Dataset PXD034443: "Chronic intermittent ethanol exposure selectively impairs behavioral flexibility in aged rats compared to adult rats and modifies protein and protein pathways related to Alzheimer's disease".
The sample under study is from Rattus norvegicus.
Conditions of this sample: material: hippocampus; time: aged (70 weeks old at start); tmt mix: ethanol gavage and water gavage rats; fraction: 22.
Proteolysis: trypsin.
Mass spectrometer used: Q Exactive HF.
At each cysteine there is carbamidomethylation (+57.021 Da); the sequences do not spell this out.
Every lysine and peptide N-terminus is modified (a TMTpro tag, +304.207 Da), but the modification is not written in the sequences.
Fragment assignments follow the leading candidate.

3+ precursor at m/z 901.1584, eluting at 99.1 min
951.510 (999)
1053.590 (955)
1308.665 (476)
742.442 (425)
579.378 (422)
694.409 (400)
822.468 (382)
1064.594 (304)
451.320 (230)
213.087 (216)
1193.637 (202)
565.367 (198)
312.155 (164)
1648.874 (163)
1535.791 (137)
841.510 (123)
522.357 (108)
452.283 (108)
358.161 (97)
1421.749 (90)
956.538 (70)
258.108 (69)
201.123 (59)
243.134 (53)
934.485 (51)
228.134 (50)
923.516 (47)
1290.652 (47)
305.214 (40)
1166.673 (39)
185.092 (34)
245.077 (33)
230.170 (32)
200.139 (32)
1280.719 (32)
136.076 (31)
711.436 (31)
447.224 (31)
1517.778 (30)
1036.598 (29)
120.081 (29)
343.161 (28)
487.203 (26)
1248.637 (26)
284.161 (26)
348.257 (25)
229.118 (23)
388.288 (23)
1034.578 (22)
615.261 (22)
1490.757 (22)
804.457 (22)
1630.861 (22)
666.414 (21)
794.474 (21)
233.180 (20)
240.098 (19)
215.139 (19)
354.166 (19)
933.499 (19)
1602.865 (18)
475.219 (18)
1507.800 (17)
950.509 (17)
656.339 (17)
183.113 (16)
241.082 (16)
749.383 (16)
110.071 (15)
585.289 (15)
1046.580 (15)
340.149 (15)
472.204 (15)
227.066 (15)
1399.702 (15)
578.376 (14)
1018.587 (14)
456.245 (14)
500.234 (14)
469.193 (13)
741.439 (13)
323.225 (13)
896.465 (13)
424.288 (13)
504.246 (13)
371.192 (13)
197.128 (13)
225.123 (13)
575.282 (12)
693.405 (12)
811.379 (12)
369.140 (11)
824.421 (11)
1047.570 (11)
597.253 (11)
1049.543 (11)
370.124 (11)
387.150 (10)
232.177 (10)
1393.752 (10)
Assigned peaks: y1 (451.320) | y2 (522.357) | y3 (579.378) | y4 (742.442) | y5 (841.510) | y6 (956.538) | y7 (1053.590) | y8 (1166.673) | y9 (1280.719) | b1 (452.283) | b2 (565.367) | b3 (694.409) | b4 (822.468) | b5 (951.510) | b6 (1064.594) | b7 (1193.637) | b8 (1308.665) | b9 (1421.749) | b10 (1535.791) | b11 (1648.874) | b4-18 (804.457) | b5-18 (933.499) | b5-17 (934.485) | b6-18 (1046.580) | b6-17 (1047.570) | b8-18 (1290.652) | b10-18 (1517.778) | b11-18 (1630.861) | a1 (424.288) | a3 (666.414) | a4 (794.474) | a5 (923.516) | a6 (1036.598) | a9 (1393.752) | a10 (1507.800) | internal PD-28 (185.092) | internal IN-28 (200.139) | internal DI-28 (201.123) | internal PD (213.087) | internal LE-28 (215.139) | internal LE-18 (225.123) | internal ED-18 (227.066) | internal IN (228.134) | internal DI (229.118) | internal EQ-18 (240.098) | internal LE (243.134) | internal ED (245.077) | internal EQ (258.108) | internal PDV (312.155) | internal LED-18 (340.149) | internal DIN (343.161) | internal LED (358.161) | internal EQE-18 (369.140) | internal LEQ (371.192) | internal EQE (387.150) | internal DINI (456.245) | internal EDIN (472.204) | internal PDVY (475.219) | internal ELED (487.203) | internal LEQE (500.234) | imm F (120.081) | imm Y (136.076) | cleaved tag (305.214)
First choice: FLEQELEDINIPDVYGAK (firm)
Chemical formula: C111[13C]14H195N23[15N]4O38; Precursor neutral mass: 2700.453 Da